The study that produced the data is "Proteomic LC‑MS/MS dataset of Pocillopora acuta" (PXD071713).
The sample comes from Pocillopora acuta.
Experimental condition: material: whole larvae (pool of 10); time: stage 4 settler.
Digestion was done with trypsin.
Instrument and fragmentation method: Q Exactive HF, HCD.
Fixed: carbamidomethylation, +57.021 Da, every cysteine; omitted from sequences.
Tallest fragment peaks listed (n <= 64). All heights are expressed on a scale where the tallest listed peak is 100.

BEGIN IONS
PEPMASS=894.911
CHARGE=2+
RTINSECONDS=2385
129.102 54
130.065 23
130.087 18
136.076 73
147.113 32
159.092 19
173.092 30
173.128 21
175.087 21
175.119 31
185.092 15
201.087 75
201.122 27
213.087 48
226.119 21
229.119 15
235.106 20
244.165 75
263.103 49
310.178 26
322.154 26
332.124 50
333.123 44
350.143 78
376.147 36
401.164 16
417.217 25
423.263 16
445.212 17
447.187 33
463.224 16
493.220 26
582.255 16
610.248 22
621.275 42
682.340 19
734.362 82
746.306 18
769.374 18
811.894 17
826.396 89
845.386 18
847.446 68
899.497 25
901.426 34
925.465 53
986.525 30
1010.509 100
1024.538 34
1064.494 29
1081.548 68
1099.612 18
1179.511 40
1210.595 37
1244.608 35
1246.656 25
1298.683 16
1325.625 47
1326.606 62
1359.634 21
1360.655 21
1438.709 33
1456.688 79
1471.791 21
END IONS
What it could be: {"FDSLFDYGNELEDPK": 0.90}
Modified residues: none | Molecular formula: C81H113N17O29 | Calculated monoisotopic mass: 1787.7890 Da | Matched intensity: 28% | Cleavages seen: 7 of 14 | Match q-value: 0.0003 | Measured neutral mass: 1787.807 Da
Annotated peaks: 147.113 is y1 +K, 244.165 is y2 +P, 901.426 is y8, 1064.494 is y9 +Y, 1179.511 is y10 +D, 1326.606 is y11 +F, 263.103 is b2 +FD, 463.224 is b4 +SL, 129.102 is y1-H2O, 130.087 is y1-NH3, 826.396 is y7-H2O, 332.124 is b3-H2O, 445.212 is b4-H2O, 235.106 is a2, 136.076 is imm. Y